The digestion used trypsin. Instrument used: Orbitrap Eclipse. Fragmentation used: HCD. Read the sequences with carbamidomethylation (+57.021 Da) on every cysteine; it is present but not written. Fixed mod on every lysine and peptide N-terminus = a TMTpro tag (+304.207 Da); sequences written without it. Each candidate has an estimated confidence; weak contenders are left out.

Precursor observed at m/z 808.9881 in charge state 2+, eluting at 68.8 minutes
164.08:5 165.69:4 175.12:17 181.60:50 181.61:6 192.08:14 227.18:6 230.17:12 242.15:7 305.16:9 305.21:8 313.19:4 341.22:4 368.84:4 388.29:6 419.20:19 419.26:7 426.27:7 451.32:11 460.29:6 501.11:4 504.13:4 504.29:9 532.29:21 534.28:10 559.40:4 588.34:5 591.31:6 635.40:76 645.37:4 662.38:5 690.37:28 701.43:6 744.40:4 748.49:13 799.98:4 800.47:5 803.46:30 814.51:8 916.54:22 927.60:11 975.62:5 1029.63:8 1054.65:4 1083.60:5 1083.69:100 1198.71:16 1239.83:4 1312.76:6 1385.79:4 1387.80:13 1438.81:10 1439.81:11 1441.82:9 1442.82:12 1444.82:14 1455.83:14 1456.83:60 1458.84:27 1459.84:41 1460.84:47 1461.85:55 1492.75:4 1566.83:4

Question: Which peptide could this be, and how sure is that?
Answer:
#1 NDGVLLLQALTR 0.99

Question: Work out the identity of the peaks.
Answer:
175.12  y1+
460.29  y4+
588.34  y5+
701.43  y6+
814.51  y7+
927.60  y8+
1083.69  y10+
1198.71  y11+
419.26  b1+
534.28  b2+
591.31  b3+
690.37  b4+
803.46  b5+
916.54  b6+
1029.63  b7+
662.38  a4+
799.98  parent-H2O++
800.47  parent-NH3++
313.19  internal LQA
426.27  internal LLQA
305.21  tag ion

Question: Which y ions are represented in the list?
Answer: y1, y4, y5, y6, y7, y8, y10 and y11.

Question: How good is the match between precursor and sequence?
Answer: m/z calculated: 808.9864. Resulting error: +2.1 ppm.

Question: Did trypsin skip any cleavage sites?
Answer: Count: 0.